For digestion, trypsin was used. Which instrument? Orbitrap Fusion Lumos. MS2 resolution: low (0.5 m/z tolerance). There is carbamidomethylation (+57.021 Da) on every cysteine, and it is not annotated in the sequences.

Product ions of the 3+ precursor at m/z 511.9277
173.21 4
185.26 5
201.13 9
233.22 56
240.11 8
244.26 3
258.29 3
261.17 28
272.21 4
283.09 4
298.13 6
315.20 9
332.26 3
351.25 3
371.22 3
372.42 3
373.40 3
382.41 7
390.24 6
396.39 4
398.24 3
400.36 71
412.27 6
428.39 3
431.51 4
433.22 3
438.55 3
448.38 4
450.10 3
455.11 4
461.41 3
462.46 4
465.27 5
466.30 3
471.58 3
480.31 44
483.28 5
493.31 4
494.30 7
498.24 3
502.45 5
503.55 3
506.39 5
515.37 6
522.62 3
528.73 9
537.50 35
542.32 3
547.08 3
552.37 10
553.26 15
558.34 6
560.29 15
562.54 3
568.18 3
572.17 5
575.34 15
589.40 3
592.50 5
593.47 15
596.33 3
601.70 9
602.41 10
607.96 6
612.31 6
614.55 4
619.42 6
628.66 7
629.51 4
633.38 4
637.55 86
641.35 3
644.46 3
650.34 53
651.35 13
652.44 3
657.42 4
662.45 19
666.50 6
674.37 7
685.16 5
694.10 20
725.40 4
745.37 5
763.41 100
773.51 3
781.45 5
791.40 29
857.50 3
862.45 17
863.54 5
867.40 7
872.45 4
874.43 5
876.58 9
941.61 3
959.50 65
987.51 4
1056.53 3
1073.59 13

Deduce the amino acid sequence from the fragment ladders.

Precursor at m/z 511.9277 and 3+, hence neutral mass 1532.761 Da.

y series, read from the C-terminus, starting from water plus a proton (19.018):
y ion 400.36: +381.34 = unidentified residues
y ion 515.37: +115.01 = D
y ion 662.45: +147.08 = F
y ion 791.40: +128.95 = E
y ion 862.45: +71.05 = A
y ion 959.50: +97.05 = P
y ion 1073.59: +114.09 = N
Going from the last y ion to the whole peptide (MH+): 460.18 = unidentified residues

b ladder, read from the N-terminal end, beginning with a proton (1.007):
b2 261.17: +260.16 = a gap that fits E + M, or F + L/I, or L/I + M(+15.99), or P + Y (order open)
b3 332.26: +71.09 = A
b5 575.34: +243.08 = a gap that fits D + K/Q, or E + N, or G + W, or R + S (order open)
b ion 872.45: +297.11 = a gap that fits C(+57.02) + H (order open)

b 332.26 plus y 1073.59 differs from the neutral mass plus two protons by 128.93 = E

Combined: [gap 260.16]AENPAEFD[gap 381.34]. These steps give only the mass of each gap.

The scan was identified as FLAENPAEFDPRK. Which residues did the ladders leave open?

260.16 Da is FL, whose residues add up to 260.152.
381.34 Da is PRK, whose residues add up to 381.249.
Whole peptide: calculated 1532.762 Da, measured 1532.761.

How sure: 0.99
Annotation: y3++ (201.13) | a2 (233.22) | b2 (261.17) | b3 (332.26) | y3 (400.36) | y8++ (480.31) | y4 (515.37) | y9++ (537.50) | b5 (575.34) | y10++ (601.70) | y11++ (637.55) | y5 (662.45) | y12++ (694.10) | y6 (791.40) | y7 (862.45) | y7 isotope (863.54) | b8 (872.45) | y8 (959.50) | y9 (1073.59)